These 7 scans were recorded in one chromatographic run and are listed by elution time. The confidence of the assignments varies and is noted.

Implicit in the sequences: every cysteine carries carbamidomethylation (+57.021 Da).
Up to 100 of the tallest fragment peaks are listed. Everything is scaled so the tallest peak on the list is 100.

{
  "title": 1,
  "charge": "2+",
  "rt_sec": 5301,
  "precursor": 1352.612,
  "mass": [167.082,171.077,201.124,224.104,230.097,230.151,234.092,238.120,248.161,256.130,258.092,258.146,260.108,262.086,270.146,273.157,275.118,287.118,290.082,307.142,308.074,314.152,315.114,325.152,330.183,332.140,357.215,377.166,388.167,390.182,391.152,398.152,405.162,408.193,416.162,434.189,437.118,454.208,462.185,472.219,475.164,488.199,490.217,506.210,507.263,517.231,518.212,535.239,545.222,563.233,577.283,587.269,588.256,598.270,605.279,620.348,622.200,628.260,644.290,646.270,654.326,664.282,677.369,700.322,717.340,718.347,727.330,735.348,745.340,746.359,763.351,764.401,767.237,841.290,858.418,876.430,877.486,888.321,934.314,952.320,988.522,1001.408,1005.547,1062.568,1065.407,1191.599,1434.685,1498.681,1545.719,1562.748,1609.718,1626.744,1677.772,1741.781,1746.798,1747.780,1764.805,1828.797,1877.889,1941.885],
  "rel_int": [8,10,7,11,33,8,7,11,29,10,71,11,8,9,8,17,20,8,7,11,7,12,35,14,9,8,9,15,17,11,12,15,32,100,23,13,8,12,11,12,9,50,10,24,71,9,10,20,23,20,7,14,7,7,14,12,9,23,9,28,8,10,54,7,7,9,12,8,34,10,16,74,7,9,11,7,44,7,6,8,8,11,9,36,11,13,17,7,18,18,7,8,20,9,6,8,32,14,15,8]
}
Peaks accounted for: y2 = 248.161 | y3 = 408.193 | y4 = 507.263 | y5 = 620.348 | y6 = 677.369 | y7 = 764.401 | y8 = 877.486 | y9 = 1005.547 | y10 = 1062.568 | y13 = 1498.681 | y14 = 1626.744 | y15 = 1741.781 | y16 = 1828.797 | y17 = 1941.885 | b3 = 256.130 | b4 = 416.162 | b5 = 563.233 | b6 = 664.282 | b7 = 763.351 | b8 = 876.430 | y2-H2O = 230.151 | y3-H2O = 390.182 | y9-NH3 = 988.522 | y13-CH4SO = 1434.685 | y14-CH4SO = 1562.748 | y14-NH3 = 1609.718 | y15-CH4SO = 1677.772 | y16-CH4SO = 1764.805 | y17-CH4SO = 1877.889 | b3-H2O = 238.120 | b4-H2O = 398.152 | b5-H2O = 545.222 | b6-H2O = 646.270 | b7-H2O = 745.340 | b8-H2O = 858.418 | a4 = 388.167 | a5 = 535.239 | TV internal = 201.124 | PC-CO internal = 230.097 | CT-CO internal = 234.092 | PC internal = 258.092 | LSG internal = 258.146 | VC internal = 260.108 | CT internal = 262.086 | CQ(deam) internal = 290.082 | M(ox)C internal = 308.074 | GPC internal = 315.114 | SGIV internal = 357.215 | PCF internal = 405.162 | M(ox)CQ(deam) internal = 437.118 | GPCF internal = 462.185 | CQ(deam)GQ internal = 475.164 | PCFT internal = 506.210 | PCFTV internal = 605.279
Best match: TGPCFTVISN(deam)QM(ox)CQ(deam)GQLSGIVCTK [highly likely]
Elemental formula: C111H182N30O40S4 | Explained intensity: 69% | Observed mass: 2703.209 Da

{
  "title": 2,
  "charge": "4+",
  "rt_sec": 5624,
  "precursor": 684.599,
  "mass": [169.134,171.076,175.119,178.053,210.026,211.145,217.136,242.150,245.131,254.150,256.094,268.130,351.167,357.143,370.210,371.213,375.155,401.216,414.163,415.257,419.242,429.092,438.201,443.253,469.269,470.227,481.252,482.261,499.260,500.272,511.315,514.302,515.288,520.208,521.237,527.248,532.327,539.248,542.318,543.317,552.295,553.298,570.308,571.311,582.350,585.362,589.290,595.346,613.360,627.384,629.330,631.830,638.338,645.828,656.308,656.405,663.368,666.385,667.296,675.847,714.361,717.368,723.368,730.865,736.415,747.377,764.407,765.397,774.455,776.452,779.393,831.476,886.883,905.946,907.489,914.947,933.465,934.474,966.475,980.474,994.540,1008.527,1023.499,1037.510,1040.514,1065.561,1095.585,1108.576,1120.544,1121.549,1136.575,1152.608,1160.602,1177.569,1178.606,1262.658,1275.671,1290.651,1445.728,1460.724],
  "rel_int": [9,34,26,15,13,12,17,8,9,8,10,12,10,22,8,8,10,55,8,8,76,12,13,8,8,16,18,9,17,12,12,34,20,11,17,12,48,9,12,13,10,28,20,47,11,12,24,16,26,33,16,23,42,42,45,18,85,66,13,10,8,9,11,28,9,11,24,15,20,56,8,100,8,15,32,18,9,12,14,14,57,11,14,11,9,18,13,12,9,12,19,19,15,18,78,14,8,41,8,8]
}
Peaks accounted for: y1 = 175.119 | y3 = 419.242 | y4 = 532.327 | y5 = 663.368 | y6 = 776.452 | y7 = 907.489 | y8 = 1008.527 | y9 = 1065.561 | y10 = 1178.606 | y11 = 1275.671 | y11^2 = 638.338 | y13 = 1445.728 | y13^2 = 723.368 | b3 = 268.130 | b5 = 481.252 | b8 = 764.407 | b10 = 934.474 | b12 = 1120.544 | b13 = 1177.569 | b13^2 = 589.290 | b14 = 1290.651 | b14^2 = 645.828 | b16 = 1460.724 | b16^2 = 730.865 | b17^2 = 779.393 | b20^2 = 914.947 | b21^2 = 980.474 | y4-NH3 = 515.288 | y10-H2O = 1160.602 | y11-H2O^2 = 629.330 | y13-H2O^2 = 714.361 | b8-NH3 = 747.377 | b20-H2O^2 = 905.946 | a8 = 736.415 | a14 = 1262.658 | P(ox)G internal = 171.076 | LP internal = 211.145 | ML-CO internal = 217.136 | ML internal = 245.131 | P(ox)GAD internal = 357.143 | P(ox)GADG internal = 414.163 | P(ox)GPP(ox)G internal = 438.201 | P(ox)GADGL internal = 527.248 | P(ox)GPP(ox)GT internal = 539.248
Best match: GPP(ox)GRP(ox)GLP(ox)GADGLP(ox)GPP(ox)GTMLMLPFR [about even] or GP(ox)PGRP(ox)GLP(ox)GADGLP(ox)GPP(ox)GTMLMLPFR [less likely]
Observed mass: 2734.367 Da

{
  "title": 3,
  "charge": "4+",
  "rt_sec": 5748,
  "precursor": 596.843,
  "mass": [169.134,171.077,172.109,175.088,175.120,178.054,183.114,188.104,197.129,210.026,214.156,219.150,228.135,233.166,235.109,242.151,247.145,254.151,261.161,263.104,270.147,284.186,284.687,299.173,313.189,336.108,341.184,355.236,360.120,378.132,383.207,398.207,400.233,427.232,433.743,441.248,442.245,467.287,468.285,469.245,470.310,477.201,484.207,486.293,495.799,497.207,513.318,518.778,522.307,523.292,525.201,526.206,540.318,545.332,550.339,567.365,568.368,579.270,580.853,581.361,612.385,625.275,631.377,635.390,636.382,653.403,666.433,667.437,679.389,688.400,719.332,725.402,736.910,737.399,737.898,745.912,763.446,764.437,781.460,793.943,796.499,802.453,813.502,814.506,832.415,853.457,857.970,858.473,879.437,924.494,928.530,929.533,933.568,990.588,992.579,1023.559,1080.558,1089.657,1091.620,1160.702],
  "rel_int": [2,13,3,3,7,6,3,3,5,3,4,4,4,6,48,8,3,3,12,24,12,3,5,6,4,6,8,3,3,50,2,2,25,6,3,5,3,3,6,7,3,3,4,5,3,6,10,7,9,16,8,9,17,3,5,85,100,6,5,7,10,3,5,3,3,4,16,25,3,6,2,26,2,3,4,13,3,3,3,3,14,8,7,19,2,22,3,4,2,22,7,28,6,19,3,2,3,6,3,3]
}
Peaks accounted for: y1 = 175.120 | y4 = 400.233 | y5 = 513.318 | y6 = 612.385 | y8 = 796.499 | y9 = 933.568 | y9^2 = 467.287 | y10 = 990.588 | y10^2 = 495.799 | y11 = 1089.657 | y11^2 = 545.332 | y12 = 1160.702 | y12^2 = 580.853 | y13^2 = 631.377 | y14^2 = 688.400 | y15^2 = 745.912 | y16^2 = 802.453 | b2 = 242.151 | b3 = 355.236 | b5 = 540.318 | b6 = 653.403 | b7 = 781.460 | y4-NH3 = 383.207 | y14-H2O^2 = 679.389 | y15-H2O^2 = 736.910 | y15-NH3^2 = 737.399 | y16-NH3^2 = 793.943 | y17-NH3^2 = 857.970 | b5-H2O = 522.307 | b5-NH3 = 523.292 | b6-H2O = 635.390 | b6-NH3 = 636.382 | b7-H2O = 763.446 | b7-NH3 = 764.437 | a2 = 214.156 | AVG internal = 228.135 | INA internal = 299.173 | ALQ internal = 313.189 | NALQ internal = 427.232 | y15-NH3^2+i = 737.898 | y17-NH3^2+i = 858.473
Best match: QLINALQIN(deam)NTAVGHALVLPAGR [highly likely] or QLINALQINN(deam)TAVGHALVLPAGR [less likely]
Elemental formula: C105H178N32O31 | Explained intensity: 27% | Observed mass: 2383.343 Da

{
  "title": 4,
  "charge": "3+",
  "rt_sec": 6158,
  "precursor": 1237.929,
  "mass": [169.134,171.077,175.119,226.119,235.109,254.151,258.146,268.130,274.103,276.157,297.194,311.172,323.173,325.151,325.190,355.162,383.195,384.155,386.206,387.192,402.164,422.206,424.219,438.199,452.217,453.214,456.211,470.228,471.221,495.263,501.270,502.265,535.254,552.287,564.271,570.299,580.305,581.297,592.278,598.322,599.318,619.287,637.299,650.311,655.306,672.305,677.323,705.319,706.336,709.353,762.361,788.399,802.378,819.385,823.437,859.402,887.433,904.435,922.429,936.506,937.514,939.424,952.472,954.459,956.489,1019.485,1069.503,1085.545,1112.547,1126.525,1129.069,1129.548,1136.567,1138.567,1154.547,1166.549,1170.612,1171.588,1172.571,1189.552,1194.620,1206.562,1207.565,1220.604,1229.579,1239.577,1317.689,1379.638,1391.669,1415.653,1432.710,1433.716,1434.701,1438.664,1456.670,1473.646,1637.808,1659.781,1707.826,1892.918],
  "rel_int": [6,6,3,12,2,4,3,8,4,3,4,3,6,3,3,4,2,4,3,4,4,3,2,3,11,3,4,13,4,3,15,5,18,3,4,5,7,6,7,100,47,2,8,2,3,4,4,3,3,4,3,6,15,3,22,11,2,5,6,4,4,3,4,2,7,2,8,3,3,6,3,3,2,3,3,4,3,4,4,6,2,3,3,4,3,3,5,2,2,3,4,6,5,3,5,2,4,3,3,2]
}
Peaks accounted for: y2 = 276.157 | y4 = 501.270 | y5 = 598.322 | y7 = 823.437 | y8 = 936.506 | y10 = 1170.612 | y11 = 1317.689 | y12 = 1432.710 | y17^2 = 954.459 | b3 = 274.103 | b5 = 402.164 | b8 = 655.306 | b11 = 922.429 | b12 = 1019.485 | b14 = 1189.552 | b17 = 1456.670 | b20 = 1707.826 | y2-H2O = 258.146 | y3-H2O = 386.206 | y3-NH3 = 387.192 | y5-H2O = 580.305 | y5-NH3 = 581.297 | y6-NH3 = 709.353 | y28-NH3^2 = 1415.653 | b5-H2O = 384.155 | b8-H2O = 637.299 | b17-H2O = 1438.664 | AGP internal = 226.119 | GPV internal = 254.151 | GP(ox)P internal = 268.130 | GPVG internal = 311.172 | PQP internal = 323.173 | GP(ox)PG internal = 325.151 | AGPV internal = 325.190 | PQE internal = 355.162 | PGPP(ox)G internal = 422.206 | P(ox)GPP(ox)G internal = 438.199 | PPQE internal = 452.217 | FSFL internal = 495.263 | P(ox)PGPP(ox)G internal = 535.254 | PQPPQE internal = 677.323 | y8+i = 937.514
Best match: TGDAGPVGP(ox)PGPP(ox)GPP(ox)GPPGPP(ox)SAGFDFSFLPQPPQEK [less likely] or TGDAGPVGP(ox)PGPP(ox)GPP(ox)GP(ox)PGPPSAGFDFSFLPQPPQEK [less likely]
Observed mass: 3710.765 Da

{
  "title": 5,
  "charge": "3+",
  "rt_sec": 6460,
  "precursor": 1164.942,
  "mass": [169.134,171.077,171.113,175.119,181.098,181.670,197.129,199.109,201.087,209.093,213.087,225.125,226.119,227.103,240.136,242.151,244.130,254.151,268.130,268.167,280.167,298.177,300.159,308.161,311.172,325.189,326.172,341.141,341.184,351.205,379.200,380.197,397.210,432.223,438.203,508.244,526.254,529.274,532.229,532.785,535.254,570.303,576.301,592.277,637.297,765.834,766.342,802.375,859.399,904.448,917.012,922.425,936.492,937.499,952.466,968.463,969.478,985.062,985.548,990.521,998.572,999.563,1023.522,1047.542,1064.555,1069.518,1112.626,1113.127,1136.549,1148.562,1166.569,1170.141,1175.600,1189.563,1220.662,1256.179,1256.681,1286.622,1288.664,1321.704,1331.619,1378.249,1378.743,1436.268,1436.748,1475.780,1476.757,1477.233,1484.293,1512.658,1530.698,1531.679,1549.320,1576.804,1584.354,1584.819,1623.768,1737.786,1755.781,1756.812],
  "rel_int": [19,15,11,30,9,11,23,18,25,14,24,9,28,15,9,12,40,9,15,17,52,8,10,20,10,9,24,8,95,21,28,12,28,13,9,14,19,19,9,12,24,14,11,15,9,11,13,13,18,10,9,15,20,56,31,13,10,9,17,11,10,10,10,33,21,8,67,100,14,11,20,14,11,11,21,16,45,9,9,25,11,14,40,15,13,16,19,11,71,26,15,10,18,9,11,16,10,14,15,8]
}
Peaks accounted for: y1 = 175.119 | y3 = 432.223 | y4 = 529.274 | y9 = 1064.555 | y9^2 = 532.785 | y20^2 = 1112.626 | y21^2 = 1170.141 | y22^2 = 1220.662 | y23^2 = 1256.179 | y24^2 = 1321.704 | y25^2 = 1378.249 | y27^2 = 1484.293 | b2 = 227.103 | b3 = 326.172 | b4 = 397.210 | b5 = 526.254 | y9-NH3 = 1047.542 | y10-NH3 = 1175.600 | y27-NH3^2 = 1475.780 | b2-H2O = 209.093 | b3-H2O = 308.161 | b4-H2O = 379.200 | b5-H2O = 508.244 | b11-H2O = 1136.549 | a2 = 199.109 | a3 = 298.177 | PVA internal = 268.167 | VAE internal = 300.159 | PPAN internal = 380.197 | y20^2+i = 1113.127 | y23^2+i = 1256.681 | y25^2+i = 1378.743
Best match: EPVAEPDIMATN(deam)GVVHVITNVLQPPANRPQER [more likely than not] or EPVAEPDIMATNGVVHVITN(deam)VLQPPANRPQER [less likely]
Observed mass: 3491.804 Da

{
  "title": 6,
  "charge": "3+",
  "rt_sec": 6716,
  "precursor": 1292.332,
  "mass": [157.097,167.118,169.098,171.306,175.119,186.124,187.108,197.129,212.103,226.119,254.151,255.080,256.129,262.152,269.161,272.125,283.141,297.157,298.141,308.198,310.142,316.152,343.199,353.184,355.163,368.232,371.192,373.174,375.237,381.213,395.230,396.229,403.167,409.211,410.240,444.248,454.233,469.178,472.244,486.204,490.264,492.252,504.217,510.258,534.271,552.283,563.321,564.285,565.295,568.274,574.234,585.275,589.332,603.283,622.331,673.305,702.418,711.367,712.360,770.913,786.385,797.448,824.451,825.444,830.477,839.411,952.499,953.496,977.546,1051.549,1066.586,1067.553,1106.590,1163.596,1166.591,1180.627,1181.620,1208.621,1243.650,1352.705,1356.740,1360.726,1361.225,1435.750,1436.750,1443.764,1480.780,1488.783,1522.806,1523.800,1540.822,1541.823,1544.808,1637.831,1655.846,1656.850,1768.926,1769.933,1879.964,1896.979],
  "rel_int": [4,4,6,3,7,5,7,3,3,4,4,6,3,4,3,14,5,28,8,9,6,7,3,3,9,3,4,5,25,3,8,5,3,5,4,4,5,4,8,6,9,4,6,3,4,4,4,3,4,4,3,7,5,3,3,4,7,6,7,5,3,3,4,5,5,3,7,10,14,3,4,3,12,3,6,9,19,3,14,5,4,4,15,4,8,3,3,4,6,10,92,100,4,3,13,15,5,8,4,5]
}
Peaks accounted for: y1 = 175.119 | y2 = 262.152 | y3 = 375.237 | y4 = 490.264 | y5 = 589.332 | y6 = 702.418 | y7 = 830.477 | y8 = 977.546 | y9 = 1106.590 | y10 = 1243.650 | y10^2 = 622.331 | y11 = 1356.740 | y12 = 1443.764 | y13 = 1540.822 | y13^2 = 770.913 | y14 = 1655.846 | y15 = 1768.926 | y16 = 1896.979 | y24^2 = 1360.726 | b2 = 157.097 | b3 = 272.125 | b4 = 371.192 | b5 = 472.244 | b6 = 603.283 | y6-NH3^2 = 343.199 | y13-H2O = 1522.806 | y13-NH3 = 1523.800 | y14-H2O = 1637.831 | y16-NH3 = 1879.964 | b4-H2O = 353.184 | b5-H2O = 454.233 | b6-H2O = 585.275 | a5 = 444.248 | PGT internal = 256.129 | QPG internal = 283.141 | PAQ internal = 297.157 | N(deam)VT-H2O internal = 298.141 | PPL internal = 308.198 | N(deam)VT internal = 316.152 | PPLS internal = 395.230 | PAQPGT internal = 552.283 | PGTPPL internal = 563.321 | y24^2+i = 1361.225 | y13+i = 1541.823 | y14+i = 1656.850 | y15+i = 1769.933
Best match: GVN(deam)VTMPAQPGTPPLSSTQLQIDPSLHEFQLVDLSR isolated at M+1 [highly likely]
Elemental formula: C170H273N45O56S | Explained intensity: 67% | Observed mass: 3873.974 Da (M+1 peak)

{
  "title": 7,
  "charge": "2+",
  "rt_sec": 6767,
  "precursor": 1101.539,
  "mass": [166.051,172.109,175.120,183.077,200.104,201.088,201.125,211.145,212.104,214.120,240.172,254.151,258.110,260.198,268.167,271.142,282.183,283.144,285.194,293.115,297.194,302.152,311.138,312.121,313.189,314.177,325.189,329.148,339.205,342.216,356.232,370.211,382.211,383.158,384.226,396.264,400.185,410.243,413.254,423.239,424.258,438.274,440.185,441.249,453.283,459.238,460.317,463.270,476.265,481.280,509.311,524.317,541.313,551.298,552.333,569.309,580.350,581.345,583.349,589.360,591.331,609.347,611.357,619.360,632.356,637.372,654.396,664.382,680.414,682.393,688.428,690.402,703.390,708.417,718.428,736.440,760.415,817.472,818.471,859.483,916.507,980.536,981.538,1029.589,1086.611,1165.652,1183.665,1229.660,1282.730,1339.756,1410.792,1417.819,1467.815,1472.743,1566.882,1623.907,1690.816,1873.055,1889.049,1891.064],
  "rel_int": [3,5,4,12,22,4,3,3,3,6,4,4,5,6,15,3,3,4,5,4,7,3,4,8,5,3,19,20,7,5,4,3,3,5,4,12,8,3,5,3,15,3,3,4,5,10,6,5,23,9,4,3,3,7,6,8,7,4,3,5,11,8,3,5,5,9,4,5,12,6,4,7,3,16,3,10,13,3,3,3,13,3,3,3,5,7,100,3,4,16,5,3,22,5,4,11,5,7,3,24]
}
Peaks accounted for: y2 = 260.198 | y4 = 460.317 | y5 = 589.360 | y6 = 688.428 | y7 = 817.472 | y8 = 980.536 | b2 = 200.104 | b3 = 329.148 | b4 = 400.185 | b2-NH3 = 183.077 | b3-H2O = 311.138 | b3-NH3 = 312.121 | b4-NH3 = 383.158 | a2 = 172.109 | y8+i = 981.538
Best match: AQEALSMGN(deam)ATFYEVESILK [highly likely]
Elemental formula: C97H152N22O34S | Explained intensity: 15% | Observed mass: 2201.063 Da

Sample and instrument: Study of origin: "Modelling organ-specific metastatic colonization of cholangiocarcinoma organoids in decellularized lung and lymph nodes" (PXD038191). Origin (species): Homo sapiens. Decellularized human lung and lymph node extracellular matrix scaffolds were profiled by proteomics to define tissue-specific ECM composition. The scaffolds serve as a model of metastatic colonization by cholangiocarcinoma organoids. This deposit covers the decellularized tissue samples, label-free. The sample: material: decellularized lung tissue. The protein sample was treated with trypsin for digestion. Fragmentation: HCD; instrument: Orbitrap Fusion Lumos.